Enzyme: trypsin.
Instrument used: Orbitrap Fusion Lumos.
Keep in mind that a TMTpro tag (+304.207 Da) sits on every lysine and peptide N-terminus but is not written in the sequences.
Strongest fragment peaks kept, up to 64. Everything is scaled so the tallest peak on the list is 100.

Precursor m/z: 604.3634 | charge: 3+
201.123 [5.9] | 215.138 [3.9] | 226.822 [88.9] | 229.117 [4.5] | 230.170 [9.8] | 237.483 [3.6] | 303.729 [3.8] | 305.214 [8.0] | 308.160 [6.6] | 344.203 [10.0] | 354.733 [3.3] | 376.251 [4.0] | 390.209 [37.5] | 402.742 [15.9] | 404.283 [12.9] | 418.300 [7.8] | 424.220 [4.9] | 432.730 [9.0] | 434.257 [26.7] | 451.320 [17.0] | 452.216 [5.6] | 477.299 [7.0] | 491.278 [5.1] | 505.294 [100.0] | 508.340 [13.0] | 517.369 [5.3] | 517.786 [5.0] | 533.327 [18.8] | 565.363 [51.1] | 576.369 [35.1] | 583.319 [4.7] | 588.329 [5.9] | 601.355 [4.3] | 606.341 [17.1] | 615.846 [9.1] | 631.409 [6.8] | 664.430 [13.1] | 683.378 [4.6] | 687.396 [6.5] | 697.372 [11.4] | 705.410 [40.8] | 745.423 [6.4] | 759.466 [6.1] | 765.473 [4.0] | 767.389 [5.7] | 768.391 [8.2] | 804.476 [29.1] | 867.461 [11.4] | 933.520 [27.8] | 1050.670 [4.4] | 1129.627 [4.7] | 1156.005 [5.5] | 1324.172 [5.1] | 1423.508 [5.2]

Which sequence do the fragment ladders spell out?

The precursor, m/z 604.3634 with charge state 3+, has neutral mass 1810.068 Da.

Reading from the C-terminal end, the y series starts at water plus a proton (19.018):
y1 451.320: +432.302 = K(+304.21)
y2 508.340: +57.020 = G
y3 565.363: +57.023 = G
y4 664.430: +99.067 = V
y5 765.473: +101.043 = T
Remainder from the last y ion to MH+: 1045.60 = an unassigned stretch

b ions, from the N-terminus, starting at a proton (1.007):
b1 434.257: +433.250 = a gap consistent with E, after taking off the terminal +304.21
b2 505.294: +71.037 = A
b3 606.341: +101.047 = T
b4 705.410: +99.069 = V
b5 804.476: +99.066 = V
b6 933.520: +129.044 = E

Joining the ladders at b 933.520 and y 765.473: 113.09 = L/I

Sequence with mass gaps: {433.250}ATVVELTVGGK. Mass does not tell L from I, so L stands for either.

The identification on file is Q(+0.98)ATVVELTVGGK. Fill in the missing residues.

Gap 433.250 -> (+304.21)-Q(+0.98) (433.250)
Peptide mass: 1810.070 Da (calculated).

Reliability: very strong, 99%
Fragment matches:
- 201.123: internal-TV
- 215.138: internal-LT
- 229.117: internal-VE
- 305.214: whole tag
- 434.257: b_1
- 451.320: y_1
- 477.299: a_2
- 505.294: b_2
- 508.340: y_2
- 565.363: y_3
- 588.329: b_3-H2O
- 606.341: b_3
- 664.430: y_4
- 687.396: b_4-H2O
- 705.410: b_4
- 765.473: y_5
- 804.476: b_5
- 933.520: b_6